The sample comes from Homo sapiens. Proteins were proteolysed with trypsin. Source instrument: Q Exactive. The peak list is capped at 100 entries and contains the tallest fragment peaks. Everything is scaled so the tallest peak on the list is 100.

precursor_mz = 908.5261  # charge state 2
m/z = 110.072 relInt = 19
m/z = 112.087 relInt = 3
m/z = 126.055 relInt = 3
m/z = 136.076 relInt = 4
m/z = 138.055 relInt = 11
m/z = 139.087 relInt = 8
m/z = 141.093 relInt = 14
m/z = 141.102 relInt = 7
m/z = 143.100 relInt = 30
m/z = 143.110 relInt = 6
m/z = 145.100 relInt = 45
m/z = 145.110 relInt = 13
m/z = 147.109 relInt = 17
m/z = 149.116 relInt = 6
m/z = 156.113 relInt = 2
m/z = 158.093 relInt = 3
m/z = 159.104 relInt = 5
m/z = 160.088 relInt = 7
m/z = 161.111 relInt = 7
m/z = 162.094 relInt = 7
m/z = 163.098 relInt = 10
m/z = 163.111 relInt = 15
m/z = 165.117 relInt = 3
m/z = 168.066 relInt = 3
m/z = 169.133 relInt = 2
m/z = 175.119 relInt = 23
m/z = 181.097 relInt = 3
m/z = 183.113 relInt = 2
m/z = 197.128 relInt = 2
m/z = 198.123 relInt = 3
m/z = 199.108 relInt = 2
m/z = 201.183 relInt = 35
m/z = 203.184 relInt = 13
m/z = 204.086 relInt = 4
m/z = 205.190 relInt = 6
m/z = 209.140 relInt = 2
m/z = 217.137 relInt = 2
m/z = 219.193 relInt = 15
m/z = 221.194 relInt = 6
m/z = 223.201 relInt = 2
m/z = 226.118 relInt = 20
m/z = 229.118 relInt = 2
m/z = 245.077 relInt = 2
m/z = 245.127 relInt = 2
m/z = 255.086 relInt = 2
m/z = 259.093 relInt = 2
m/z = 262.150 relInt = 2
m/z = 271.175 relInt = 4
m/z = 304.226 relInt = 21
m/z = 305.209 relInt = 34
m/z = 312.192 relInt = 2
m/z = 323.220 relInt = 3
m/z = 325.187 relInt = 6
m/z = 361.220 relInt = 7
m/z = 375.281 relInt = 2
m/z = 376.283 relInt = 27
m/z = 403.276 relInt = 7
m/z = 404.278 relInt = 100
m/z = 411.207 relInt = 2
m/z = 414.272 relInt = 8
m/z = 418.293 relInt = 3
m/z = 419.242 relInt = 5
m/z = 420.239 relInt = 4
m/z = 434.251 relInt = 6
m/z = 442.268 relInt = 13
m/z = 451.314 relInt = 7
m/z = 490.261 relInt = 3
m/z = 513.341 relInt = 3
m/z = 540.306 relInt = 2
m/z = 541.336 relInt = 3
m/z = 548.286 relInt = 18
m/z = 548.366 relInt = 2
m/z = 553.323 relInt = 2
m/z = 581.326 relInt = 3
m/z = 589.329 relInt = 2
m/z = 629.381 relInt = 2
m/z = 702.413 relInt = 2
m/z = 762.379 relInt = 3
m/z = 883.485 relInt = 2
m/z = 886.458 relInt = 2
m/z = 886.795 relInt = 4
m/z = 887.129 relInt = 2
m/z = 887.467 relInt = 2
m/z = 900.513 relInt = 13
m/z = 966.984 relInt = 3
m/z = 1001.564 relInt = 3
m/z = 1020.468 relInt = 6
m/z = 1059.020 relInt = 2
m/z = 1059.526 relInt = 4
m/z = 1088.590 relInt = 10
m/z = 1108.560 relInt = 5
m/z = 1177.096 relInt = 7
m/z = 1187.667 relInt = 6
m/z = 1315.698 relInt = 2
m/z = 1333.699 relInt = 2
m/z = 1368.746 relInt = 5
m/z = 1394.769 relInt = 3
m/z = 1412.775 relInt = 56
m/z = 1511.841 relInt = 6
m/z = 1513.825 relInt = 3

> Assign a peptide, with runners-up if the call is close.
* [+304.2054]-VPQVSTPTLVEVSR: 0.99

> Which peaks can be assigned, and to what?
175.119,y1
262.150,y2
361.220,y3
490.261,y4
589.329,y5
702.413,y6
900.513,y8
1001.564,y9
1088.590,y10
1187.667,y11
1412.775,y13
404.278,b1
158.093,y1-17
245.127,y2-17
883.485,y8-17
1394.769,y13-18
376.283,a1
312.192,int. PTL
325.187,int. PQV
112.087,Imm-R-17

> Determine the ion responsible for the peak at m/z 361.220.
m/z 361.220 represents y3, namely the last 3 residues (VSR), charge 1+.

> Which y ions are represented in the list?
y1, y2, y3, y4, y5, y6, y8, y9, y10, y11 and y13.

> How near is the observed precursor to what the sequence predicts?
Compared with the calculated m/z (908.5277), the error amounts to -1.8 ppm.